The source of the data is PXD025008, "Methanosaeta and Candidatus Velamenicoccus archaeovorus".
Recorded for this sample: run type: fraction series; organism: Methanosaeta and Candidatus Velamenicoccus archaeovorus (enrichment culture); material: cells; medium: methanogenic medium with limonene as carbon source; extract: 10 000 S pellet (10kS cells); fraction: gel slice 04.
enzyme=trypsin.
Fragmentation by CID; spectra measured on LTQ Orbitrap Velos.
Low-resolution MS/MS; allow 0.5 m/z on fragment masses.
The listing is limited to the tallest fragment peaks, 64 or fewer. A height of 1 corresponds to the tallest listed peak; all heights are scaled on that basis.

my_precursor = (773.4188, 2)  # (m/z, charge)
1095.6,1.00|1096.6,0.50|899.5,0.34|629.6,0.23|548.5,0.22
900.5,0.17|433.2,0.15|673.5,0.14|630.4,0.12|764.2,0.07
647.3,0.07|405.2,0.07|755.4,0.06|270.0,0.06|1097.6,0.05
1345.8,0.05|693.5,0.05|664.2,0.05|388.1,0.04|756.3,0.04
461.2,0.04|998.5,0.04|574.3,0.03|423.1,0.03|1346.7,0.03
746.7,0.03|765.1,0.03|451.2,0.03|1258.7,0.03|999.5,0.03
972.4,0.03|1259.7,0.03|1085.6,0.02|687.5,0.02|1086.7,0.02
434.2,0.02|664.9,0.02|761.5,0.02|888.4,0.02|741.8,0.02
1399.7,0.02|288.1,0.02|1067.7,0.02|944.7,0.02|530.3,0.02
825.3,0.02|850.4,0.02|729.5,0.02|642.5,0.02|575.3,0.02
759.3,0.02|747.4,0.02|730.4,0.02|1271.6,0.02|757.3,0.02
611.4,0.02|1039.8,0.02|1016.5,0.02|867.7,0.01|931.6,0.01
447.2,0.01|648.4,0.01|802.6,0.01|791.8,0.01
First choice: SLSYPVPDLLWQK
Chance of being right: 99%
Formula: C74H112N16O20 | Cleavages seen: 9 of 12 | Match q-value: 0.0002 | Residues the ladder does not order: S1-L2, P7-D8, W11-Q12
Ions assigned: 461.2 [y3]; 574.3 [y4]; 687.5 [y5]; 899.5 [y7]; 998.5 [y8]; 1095.6 [y9]; 548.5 [y9^2]; 1258.7 [y10]; 629.6 [y10^2]; 1345.8 [y11]; 673.5 [y11^2]; 451.2 [b4]; 647.3 [b6]; 972.4 [b9]; 1085.6 [b10]; 1399.7 [b12]; 270.0 [b3-H2O]; 433.2 [b4-H2O]; 575.3 [y4 M+1]; 648.4 [b6 M+1]; 900.5 [y7 M+1]; 999.5 [y8 M+1]; 1096.6 [y9 M+1]; 1259.7 [y10 M+1]; 1346.7 [y11 M+1]